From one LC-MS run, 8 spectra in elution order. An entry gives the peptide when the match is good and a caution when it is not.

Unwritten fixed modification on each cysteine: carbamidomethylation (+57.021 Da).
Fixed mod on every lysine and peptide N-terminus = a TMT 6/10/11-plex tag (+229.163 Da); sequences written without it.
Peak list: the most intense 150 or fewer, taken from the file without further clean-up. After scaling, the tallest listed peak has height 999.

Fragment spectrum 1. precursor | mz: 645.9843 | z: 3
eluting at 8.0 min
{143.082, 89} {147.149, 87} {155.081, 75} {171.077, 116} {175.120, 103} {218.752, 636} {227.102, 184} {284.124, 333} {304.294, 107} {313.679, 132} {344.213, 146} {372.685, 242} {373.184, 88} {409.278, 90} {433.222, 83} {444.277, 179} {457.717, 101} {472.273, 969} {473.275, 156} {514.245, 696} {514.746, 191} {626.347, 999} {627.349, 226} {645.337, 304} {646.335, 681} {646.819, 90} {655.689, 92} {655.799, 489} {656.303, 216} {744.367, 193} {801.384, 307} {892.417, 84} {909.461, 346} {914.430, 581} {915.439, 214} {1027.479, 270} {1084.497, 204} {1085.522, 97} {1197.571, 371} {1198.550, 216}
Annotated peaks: 175.12 = y1 +R, 744.37 = y8, 372.69 = y8 2+, 801.38 = y9 +G, 914.43 = y10 +P(ox), 457.72 = y10 2+, 1027.48 = y11 +P(ox), 514.25 = y11 2+, 1084.50 = y12 +G, 1197.57 = y13 +P(ox), 655.80 = y14 2+ +P(ox), 344.21 = b1 +N, 472.27 = b2 +Q, 626.35 = b4 +PG, 909.46 = b7 +P(ox)P(ox)G, 444.28 = a2, 143.08 = internal GP(ox)-CO, 155.08 = internal PG, 171.08 = internal GP(ox), 227.10 = internal P(ox)P(ox), 284.12 = internal GP(ox)P(ox), 373.18 = y8 2+ iso1, 473.28 = b2 iso1, 514.75 = y11 2+ iso1, 627.35 = b4 iso1, 656.30 = y14 2+ iso1, 915.44 = y10 iso1
Call: NQPGP(ox)P(ox)GP(ox)P(ox)GP(ox)P(ox)GSAGAR
Probability: 75%

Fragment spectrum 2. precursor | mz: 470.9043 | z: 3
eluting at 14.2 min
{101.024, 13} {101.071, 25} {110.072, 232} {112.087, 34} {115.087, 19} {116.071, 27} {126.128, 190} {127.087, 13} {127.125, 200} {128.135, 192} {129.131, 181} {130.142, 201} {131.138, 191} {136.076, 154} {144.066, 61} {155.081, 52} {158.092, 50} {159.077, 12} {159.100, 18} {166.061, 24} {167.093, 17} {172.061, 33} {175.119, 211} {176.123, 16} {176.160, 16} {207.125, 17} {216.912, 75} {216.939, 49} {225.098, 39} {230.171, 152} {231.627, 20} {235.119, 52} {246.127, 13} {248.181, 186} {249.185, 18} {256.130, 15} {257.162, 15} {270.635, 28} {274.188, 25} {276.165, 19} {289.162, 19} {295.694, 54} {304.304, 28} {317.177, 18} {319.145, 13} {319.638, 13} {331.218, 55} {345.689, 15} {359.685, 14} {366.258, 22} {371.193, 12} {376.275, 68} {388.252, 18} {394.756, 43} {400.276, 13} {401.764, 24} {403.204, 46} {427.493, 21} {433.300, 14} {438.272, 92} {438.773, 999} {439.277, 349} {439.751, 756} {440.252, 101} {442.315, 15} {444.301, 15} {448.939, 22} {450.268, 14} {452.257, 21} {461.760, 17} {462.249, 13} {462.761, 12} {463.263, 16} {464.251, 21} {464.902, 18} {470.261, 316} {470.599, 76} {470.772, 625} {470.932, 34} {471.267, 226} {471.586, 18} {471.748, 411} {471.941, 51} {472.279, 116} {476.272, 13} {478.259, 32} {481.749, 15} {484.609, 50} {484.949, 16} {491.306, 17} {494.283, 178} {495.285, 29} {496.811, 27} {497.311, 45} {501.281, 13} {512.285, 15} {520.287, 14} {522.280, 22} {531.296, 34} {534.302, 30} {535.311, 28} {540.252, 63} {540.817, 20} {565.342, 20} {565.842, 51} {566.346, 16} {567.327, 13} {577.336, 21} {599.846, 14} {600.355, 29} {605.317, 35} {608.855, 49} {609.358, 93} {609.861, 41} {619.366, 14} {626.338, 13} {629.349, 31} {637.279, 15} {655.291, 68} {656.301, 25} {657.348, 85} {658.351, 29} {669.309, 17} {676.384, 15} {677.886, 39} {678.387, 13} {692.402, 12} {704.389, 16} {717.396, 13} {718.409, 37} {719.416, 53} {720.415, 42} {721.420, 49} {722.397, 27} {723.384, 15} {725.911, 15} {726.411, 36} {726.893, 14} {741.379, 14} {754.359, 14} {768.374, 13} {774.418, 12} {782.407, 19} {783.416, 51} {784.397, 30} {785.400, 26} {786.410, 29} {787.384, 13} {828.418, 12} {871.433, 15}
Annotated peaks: 175.12 = y1 +R, 289.16 = y2 +N, 403.20 = y3 +N, 270.64 = y4 2+ +H, 655.29 = y5 +N(deam), 754.36 = y6 +V, 331.22 = b1 +T, 494.28 = b2 +Y, 657.35 = b3 +Y, 871.43 = b5 +VN(deam), 158.09 = y1-NH3, 319.64 = y5-NH3 2+, 476.27 = b2-H2O, 629.35 = a3, 464.90 = prec-H2O 3+, 110.07 = immonium H, 112.09 = immonium R-NH3, 136.08 = immonium Y, 230.17 = cleaved tag, 126.13 = reporter ion, 127.13 = reporter ion, 128.14 = reporter ion, 129.13 = reporter ion, 130.14 = reporter ion, 131.14 = reporter ion, 176.12 = y1 iso1, 495.29 = b2 iso1, 658.35 = b3 iso1
Call: TYYVN(deam)HNNR
Probability: 99%
Modifications: deamidation on N5; Monoisotopic mass: 1409.6891 Da; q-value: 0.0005; Organism: Rattus norvegicus; Order taken from the database: none

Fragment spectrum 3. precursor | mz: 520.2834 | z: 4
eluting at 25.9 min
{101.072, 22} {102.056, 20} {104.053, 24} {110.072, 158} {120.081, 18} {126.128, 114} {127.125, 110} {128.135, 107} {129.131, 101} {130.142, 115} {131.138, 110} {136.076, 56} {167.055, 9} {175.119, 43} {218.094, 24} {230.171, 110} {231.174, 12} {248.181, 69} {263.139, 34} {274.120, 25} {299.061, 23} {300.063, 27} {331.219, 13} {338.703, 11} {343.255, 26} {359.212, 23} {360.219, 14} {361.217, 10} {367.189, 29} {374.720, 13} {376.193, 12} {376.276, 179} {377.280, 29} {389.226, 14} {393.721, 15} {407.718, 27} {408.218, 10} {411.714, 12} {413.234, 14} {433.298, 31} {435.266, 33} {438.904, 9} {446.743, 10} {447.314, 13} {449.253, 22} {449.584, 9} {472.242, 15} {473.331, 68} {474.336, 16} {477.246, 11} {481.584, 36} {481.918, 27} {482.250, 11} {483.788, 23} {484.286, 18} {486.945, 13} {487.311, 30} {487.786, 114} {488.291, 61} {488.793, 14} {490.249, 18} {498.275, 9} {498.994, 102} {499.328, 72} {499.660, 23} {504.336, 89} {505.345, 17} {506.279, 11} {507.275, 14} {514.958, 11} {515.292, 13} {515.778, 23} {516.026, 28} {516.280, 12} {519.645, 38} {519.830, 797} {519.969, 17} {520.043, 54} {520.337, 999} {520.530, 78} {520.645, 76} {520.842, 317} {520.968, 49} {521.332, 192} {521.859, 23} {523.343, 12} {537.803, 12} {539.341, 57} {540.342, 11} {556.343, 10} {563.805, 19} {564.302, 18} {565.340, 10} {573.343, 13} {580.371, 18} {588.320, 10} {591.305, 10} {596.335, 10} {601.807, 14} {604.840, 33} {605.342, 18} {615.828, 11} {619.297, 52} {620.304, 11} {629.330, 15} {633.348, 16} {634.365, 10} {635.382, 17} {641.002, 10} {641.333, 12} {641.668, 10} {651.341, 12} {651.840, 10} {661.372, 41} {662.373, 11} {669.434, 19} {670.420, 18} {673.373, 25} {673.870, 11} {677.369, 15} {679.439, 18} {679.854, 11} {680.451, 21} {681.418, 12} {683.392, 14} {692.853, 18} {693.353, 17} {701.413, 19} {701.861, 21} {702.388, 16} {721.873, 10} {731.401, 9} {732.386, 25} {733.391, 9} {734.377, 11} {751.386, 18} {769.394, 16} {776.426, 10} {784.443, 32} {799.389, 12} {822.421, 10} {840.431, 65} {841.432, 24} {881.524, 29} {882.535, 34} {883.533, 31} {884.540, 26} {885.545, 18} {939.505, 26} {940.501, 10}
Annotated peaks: 376.28 = y1 +K, 539.34 = y2 +Y, 338.70 = y3 2+ +H, 389.23 = y4 2+ +T, 331.22 = b1 +T, 573.34 = b3 +LE, 701.41 = b4 +Q, 601.81 = b8 2+, 651.34 = b9 2+ +V, 701.86 = b10 2+ +T, 521.33 = y2-H2O, 683.39 = b4-H2O, 692.85 = b10-H2O 2+, 515.78 = prec-H2O 4+, 516.03 = prec-NH3 4+, 101.07 = immonium Q, 102.06 = immonium E, 110.07 = immonium H, 136.08 = immonium Y, 230.17 = cleaved tag, 126.13 = reporter ion, 127.13 = reporter ion, 128.14 = reporter ion, 129.13 = reporter ion, 130.14 = reporter ion, 131.14 = reporter ion, 231.17 = cleaved tag iso1, 377.28 = y1 iso1, 516.28 = prec-NH3 4+ iso1, 540.34 = y2 iso1, 651.84 = b9 2+ iso1, 693.35 = b10-H2O 2+ iso1
Call: TLEQHDNIVTHYK, carrying a sodium ion in place of a proton (+21.982 Da) at an undetermined site
Probability: 90%
Organism: Rattus norvegicus

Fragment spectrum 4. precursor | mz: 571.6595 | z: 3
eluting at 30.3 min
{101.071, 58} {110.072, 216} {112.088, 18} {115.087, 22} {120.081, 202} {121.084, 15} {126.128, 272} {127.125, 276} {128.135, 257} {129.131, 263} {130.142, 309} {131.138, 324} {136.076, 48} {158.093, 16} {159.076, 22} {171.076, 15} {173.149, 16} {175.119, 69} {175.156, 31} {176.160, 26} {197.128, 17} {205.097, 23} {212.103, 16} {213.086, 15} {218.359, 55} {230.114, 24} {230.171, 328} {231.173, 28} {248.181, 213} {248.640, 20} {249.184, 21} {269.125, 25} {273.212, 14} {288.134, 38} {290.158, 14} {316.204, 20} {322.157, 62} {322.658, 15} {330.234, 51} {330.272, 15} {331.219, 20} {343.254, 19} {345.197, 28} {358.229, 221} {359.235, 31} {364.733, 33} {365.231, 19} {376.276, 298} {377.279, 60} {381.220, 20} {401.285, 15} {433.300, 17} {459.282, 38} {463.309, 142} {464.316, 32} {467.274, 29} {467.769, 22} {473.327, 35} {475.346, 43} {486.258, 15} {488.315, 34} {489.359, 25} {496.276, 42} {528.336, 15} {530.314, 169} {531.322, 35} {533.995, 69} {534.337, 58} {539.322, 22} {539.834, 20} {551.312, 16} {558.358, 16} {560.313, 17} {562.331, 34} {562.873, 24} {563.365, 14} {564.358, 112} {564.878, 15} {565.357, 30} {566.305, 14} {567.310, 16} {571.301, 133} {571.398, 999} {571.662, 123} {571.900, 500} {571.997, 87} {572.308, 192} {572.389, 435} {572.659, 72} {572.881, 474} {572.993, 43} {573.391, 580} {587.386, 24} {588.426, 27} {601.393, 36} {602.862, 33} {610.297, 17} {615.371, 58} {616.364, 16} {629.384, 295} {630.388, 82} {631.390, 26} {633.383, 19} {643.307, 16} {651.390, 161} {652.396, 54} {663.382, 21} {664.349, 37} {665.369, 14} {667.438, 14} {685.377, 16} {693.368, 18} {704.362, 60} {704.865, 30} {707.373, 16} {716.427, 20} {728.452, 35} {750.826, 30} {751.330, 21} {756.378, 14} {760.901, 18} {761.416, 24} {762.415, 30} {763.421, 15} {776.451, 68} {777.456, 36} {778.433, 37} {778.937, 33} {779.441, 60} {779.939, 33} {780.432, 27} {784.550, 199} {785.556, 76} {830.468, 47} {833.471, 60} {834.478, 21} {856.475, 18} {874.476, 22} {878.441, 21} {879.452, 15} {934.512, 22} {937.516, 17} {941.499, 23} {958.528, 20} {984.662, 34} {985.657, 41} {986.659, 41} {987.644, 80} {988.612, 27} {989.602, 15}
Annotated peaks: 376.28 = y1 +K, 463.31 = y2 +S, 564.36 = y3 +T, 651.39 = y4 +S, 779.44 = y5 +Q, 937.52 = y7 +GT, 331.22 = b1 +T, 459.28 = b3 +GA, 530.31 = b4 +A, 629.38 = b5 +V, 776.45 = b6 +F, 833.47 = b7 +G, 934.51 = b8 +T, 633.38 = y4-H2O, 762.42 = y5-NH3, 381.22 = y5-H2O 2+, 571.66 = prec 3+, 101.07 = immonium Q, 120.08 = immonium F, 230.17 = cleaved tag, 126.13 = reporter ion, 127.13 = reporter ion, 128.14 = reporter ion, 129.13 = reporter ion, 130.14 = reporter ion, 131.14 = reporter ion, 121.08 = immonium F iso1, 231.17 = cleaved tag iso1, 377.28 = y1 iso1, 464.32 = y2 iso1, 531.32 = b4 iso1, 565.36 = y3 iso1, 572.00 = prec 3+ iso1, 630.39 = b5 iso1, 631.39 = b5 iso2, 652.40 = y4 iso1, 763.42 = y5-NH3 iso1, 777.46 = b6 iso1, 834.48 = b7 iso1
Call: TGAAVFGTQSTSK
Probability: 99%
Modifications: only the fixed ones; Monoisotopic mass: 1711.9510 Da; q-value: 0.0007; Order taken from the database: G2-A3

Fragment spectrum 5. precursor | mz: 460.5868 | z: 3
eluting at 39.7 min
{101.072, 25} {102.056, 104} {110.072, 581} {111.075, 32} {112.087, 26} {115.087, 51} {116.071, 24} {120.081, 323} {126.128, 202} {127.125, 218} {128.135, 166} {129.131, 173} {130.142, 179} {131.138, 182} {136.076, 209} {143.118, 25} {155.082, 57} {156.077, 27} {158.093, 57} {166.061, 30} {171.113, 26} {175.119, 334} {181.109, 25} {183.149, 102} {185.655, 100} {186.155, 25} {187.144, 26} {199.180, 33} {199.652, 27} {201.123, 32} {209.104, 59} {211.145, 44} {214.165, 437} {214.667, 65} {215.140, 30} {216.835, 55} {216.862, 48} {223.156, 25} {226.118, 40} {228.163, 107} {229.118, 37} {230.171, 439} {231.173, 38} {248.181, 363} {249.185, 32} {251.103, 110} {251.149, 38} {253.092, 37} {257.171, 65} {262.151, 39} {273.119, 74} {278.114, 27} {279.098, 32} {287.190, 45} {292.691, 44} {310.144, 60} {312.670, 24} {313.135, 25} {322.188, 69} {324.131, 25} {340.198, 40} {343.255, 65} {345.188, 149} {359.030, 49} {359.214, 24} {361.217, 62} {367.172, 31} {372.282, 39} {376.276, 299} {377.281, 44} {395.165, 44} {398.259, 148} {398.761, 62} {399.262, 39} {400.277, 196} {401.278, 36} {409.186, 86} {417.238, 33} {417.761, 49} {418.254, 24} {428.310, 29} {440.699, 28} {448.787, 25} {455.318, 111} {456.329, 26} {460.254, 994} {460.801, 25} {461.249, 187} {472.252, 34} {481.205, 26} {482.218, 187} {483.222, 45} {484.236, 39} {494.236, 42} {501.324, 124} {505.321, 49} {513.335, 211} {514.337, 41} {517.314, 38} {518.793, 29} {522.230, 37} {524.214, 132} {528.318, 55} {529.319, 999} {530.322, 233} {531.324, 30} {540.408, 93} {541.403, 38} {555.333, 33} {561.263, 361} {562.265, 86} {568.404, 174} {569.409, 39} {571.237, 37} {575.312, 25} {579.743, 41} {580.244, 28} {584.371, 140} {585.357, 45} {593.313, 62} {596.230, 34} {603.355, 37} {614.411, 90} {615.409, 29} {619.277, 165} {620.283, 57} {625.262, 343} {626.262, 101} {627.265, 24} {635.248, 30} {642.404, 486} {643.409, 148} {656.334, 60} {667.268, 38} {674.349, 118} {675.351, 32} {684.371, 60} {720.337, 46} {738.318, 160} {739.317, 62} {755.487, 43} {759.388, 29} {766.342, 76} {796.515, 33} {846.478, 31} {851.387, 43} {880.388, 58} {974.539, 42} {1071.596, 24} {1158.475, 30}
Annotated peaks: 175.12 = y1 +R, 262.15 = y2 +S, 409.19 = y3 +M(ox), 524.21 = y4 +D, 625.26 = y5 +T, 313.14 = y5 2+, 287.19 = b1 +G, 400.28 = b2 +L, 529.32 = b3 +E, 642.40 = b4 +I, 755.49 = b5 +L, 158.09 = y1-NH3, 345.19 = y3-CH4SO, 561.26 = y5-CH4SO, 674.35 = y6-CH4SO, 720.34 = y6-H2O, 372.28 = a2, 501.32 = a3, 614.41 = a4, 102.06 = immonium E, 112.09 = immonium R-NH3, 230.17 = cleaved tag, 126.13 = reporter ion, 127.13 = reporter ion, 128.14 = reporter ion, 129.13 = reporter ion, 130.14 = reporter ion, 131.14 = reporter ion, 231.17 = cleaved tag iso1, 401.28 = b2 iso1, 530.32 = b3 iso1, 531.32 = b3 iso2, 562.27 = y5-CH4SO iso1, 615.41 = a4 iso1, 626.26 = y5 iso1, 627.27 = y5 iso2, 643.41 = b4 iso1, 675.35 = y6-CH4SO iso1
Call: GLEILTDM(ox)SR
Probability: 99%
Modifications: oxidation on M8; Monoisotopic mass: 1378.7329 Da; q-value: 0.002; Organism: Rattus norvegicus; Order taken from the database: none

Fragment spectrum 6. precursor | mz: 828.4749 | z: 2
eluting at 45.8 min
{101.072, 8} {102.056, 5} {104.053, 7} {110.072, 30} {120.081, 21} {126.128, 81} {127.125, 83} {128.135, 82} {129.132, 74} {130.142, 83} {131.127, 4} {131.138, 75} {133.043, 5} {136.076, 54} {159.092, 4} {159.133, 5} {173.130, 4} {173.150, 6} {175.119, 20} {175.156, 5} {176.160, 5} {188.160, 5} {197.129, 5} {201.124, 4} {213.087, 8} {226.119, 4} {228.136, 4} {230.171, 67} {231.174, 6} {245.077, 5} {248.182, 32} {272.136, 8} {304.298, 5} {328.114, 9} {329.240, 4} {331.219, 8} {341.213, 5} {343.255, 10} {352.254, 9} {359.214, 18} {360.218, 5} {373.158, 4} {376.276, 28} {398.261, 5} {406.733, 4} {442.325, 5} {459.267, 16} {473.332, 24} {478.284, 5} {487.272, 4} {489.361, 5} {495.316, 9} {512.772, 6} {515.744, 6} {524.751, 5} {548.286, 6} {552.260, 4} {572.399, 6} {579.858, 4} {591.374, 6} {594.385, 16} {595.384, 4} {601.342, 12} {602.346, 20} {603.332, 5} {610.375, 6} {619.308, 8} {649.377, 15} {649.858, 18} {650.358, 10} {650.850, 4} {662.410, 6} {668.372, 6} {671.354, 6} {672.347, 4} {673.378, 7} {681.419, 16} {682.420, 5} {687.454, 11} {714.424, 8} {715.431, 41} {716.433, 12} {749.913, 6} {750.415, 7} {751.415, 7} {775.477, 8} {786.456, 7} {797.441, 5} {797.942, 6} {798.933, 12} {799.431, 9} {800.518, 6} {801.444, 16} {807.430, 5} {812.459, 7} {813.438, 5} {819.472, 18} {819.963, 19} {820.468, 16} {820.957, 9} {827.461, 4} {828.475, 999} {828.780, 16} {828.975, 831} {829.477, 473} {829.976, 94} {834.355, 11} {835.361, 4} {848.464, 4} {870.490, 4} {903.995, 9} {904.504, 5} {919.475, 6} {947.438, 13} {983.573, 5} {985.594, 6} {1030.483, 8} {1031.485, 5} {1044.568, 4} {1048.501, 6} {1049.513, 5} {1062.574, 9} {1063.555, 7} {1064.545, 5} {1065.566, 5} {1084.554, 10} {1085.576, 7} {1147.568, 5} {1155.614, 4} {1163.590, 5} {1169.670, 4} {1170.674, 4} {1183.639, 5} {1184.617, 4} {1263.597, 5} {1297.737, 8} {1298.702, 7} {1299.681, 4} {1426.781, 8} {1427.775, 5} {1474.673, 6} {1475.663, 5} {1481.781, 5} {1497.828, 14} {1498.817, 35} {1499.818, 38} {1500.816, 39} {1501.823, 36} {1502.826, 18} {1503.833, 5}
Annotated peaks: 376.28 = y1 +K, 473.33 = y2 +P, 572.40 = y3 +V, 870.49 = y5 +FE(na), 983.57 = y6 +L, 1169.67 = y8 +SV, 1297.74 = y9 +Q, 649.38 = y9 2+, 359.21 = b1 +E, 487.27 = b2 +Q, 673.38 = b4 +SV, 786.46 = b5 +L, 1084.55 = b7 +FE(na), 1183.64 = b8 +V, 331.22 = a1, 819.47 = prec-H2O 2+, 819.96 = prec-NH3 2+, 828.48 = prec 2+, 101.07 = immonium Q, 102.06 = immonium E, 120.08 = immonium F, 230.17 = cleaved tag, 126.13 = reporter ion, 127.13 = reporter ion, 128.14 = reporter ion, 129.13 = reporter ion, 130.14 = reporter ion, 131.14 = reporter ion, 231.17 = cleaved tag iso1, 360.22 = b1 iso1, 820.47 = prec-NH3 2+ iso1, 828.98 = prec 2+ iso1, 829.48 = prec 2+ iso2, 829.98 = prec 2+ iso3, 1170.67 = y8 iso1
Call: EQSVLFEVPK + a sodium ion in place of a proton (+21.982 Da) (site open)
Probability: 90%
Organism: Rattus norvegicus

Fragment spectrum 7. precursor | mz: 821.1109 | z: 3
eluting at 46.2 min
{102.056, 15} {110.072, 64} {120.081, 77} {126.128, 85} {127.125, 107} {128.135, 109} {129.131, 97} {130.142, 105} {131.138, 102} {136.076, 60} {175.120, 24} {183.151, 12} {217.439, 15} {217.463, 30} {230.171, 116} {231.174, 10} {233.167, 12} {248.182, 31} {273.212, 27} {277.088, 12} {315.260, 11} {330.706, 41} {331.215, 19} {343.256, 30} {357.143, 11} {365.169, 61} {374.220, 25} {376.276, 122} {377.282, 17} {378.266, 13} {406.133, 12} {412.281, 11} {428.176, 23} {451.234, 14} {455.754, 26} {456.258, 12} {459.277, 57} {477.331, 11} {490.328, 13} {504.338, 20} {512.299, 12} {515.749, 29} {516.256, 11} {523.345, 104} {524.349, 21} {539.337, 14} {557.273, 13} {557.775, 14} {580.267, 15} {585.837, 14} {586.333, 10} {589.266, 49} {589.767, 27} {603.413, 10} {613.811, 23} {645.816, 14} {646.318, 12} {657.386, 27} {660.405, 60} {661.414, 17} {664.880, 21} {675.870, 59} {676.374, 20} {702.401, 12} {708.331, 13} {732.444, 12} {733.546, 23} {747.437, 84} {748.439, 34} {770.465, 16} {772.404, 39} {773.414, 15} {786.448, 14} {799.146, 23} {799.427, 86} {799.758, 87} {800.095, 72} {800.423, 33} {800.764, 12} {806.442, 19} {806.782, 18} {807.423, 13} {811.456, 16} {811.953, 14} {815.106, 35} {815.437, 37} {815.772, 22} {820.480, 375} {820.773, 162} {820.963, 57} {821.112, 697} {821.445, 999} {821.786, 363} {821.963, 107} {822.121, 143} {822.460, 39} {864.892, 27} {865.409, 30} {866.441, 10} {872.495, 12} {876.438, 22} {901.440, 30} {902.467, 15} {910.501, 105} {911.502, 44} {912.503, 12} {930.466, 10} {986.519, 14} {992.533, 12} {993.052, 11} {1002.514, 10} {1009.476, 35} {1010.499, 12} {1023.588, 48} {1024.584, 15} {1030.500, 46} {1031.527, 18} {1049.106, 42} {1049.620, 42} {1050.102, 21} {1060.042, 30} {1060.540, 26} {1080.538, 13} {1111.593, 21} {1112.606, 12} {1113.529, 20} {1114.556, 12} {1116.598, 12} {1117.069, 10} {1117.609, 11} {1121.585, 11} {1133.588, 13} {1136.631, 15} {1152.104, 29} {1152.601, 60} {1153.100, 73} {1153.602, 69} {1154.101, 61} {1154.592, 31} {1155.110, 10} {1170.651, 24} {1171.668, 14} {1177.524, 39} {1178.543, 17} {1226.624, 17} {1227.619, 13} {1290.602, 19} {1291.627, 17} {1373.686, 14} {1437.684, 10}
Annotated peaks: 376.28 = y1 +K, 733.55 = y2 +K, 675.87 = y7 2+, 986.52 = y12 2+, 1060.04 = y13 2+ +F, 343.26 = b1 +L, 490.33 = b2 +F, 603.41 = b3 +L, 732.44 = b4 +E, 1111.59 = b7 +YTD, 315.26 = a1, 815.11 = prec-H2O 3+, 821.11 = prec 3+, 102.06 = immonium E, 120.08 = immonium F, 136.08 = immonium Y, 230.17 = cleaved tag, 126.13 = reporter ion, 127.13 = reporter ion, 128.14 = reporter ion, 129.13 = reporter ion, 130.14 = reporter ion, 131.14 = reporter ion, 231.17 = cleaved tag iso1, 377.28 = y1 iso1, 676.37 = y7 2+ iso1, 815.44 = prec-H2O 3+ iso1, 815.77 = prec-H2O 3+ iso2, 821.45 = prec 3+ iso1, 821.79 = prec 3+ iso2, 822.12 = prec 3+ iso3, 1060.54 = y13 2+ iso1, 1112.61 = b7 iso1
Call: LFLEYTDTSYEDKK plus a sodium ion in place of a proton (+21.982 Da), site not determined
Probability: 40%

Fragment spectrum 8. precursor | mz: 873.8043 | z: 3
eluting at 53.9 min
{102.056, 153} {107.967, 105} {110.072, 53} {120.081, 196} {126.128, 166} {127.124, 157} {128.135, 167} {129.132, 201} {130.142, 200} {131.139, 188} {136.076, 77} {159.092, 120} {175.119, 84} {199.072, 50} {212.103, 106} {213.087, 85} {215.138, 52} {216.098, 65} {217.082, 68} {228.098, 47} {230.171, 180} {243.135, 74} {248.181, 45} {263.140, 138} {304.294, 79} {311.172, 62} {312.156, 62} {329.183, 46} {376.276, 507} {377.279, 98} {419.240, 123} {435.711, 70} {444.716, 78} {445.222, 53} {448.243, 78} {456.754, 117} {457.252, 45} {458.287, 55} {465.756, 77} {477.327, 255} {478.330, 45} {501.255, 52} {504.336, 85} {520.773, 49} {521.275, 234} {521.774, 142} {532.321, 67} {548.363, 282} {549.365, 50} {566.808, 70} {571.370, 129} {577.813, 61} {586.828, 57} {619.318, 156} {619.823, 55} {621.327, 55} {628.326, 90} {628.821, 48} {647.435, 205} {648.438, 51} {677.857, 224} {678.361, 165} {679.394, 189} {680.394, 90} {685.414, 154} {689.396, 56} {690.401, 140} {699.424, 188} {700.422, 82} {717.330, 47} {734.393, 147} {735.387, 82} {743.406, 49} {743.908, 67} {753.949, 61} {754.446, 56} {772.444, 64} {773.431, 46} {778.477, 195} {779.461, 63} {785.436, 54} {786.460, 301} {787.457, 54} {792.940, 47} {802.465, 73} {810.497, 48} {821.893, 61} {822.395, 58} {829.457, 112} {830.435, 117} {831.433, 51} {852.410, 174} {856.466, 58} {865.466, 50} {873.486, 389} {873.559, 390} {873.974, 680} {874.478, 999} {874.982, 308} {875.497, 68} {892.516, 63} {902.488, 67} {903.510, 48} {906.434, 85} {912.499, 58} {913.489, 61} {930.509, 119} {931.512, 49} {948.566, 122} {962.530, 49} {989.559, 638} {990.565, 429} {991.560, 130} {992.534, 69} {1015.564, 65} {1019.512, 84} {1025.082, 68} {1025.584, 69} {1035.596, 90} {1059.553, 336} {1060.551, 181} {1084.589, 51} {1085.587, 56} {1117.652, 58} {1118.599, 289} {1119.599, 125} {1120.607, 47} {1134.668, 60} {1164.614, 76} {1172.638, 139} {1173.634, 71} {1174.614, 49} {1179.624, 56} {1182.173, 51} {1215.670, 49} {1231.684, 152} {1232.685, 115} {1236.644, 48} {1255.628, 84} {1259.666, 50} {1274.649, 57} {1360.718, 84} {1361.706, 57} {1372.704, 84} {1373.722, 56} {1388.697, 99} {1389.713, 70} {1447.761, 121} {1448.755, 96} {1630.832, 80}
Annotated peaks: 263.14 = y2 +PF, 419.24 = y3 +R, 532.32 = y4 +L, 679.39 = y5 +F, 778.48 = y6 +V, 892.52 = y7 +N, 989.56 = y8 +P, 1118.60 = y9 +E, 1231.68 = y10 +I, 1360.72 = y11 +E, 1447.76 = y12 +S, 458.29 = b2 +EV, 571.37 = b3 +L, 685.41 = b4 +N, 772.44 = b5 +S, 829.46 = b6 +G, 930.51 = b7 +T, 1059.55 = b8 +E, 1172.64 = b9 +L, 1259.67 = b10 +S, 1388.70 = b11 +E, 1630.83 = b13 +IE, 912.50 = b7-H2O, 913.49 = b7-NH3, 311.17 = internal PNV, 102.06 = immonium E, 120.08 = immonium F, 230.17 = cleaved tag, 126.13 = reporter ion, 127.12 = reporter ion, 128.14 = reporter ion, 129.13 = reporter ion, 130.14 = reporter ion, 131.14 = reporter ion, 680.39 = y5 iso1, 931.51 = b7 iso1, 990.57 = y8 iso1, 991.56 = y8 iso2, 1060.55 = b8 iso1, 1119.60 = y9 iso1, 1120.61 = y9 iso2, 1173.63 = b9 iso1, 1232.69 = y10 iso1, 1448.76 = y12 iso1
Call: EVLNSGTELSEIEPNVFLRPF
Probability: 99%
Modifications: only the fixed ones; Monoisotopic mass: 2618.3795 Da; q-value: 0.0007; Organism: Rattus norvegicus; Order taken from the database: E1-V2, P20-F21

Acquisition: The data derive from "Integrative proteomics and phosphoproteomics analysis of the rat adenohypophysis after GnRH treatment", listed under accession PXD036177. Taxon: Rattus norvegicus. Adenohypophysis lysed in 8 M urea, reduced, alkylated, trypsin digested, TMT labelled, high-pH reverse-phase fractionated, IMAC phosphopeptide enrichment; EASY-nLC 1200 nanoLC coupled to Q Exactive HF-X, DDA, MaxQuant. Sample conditions: material: adenohypophysis; multiplexed conditions: negative control and GnRH (gonadorelin) treated. Peptides were produced with trypsin as the protease. Fragmentation type: HCD.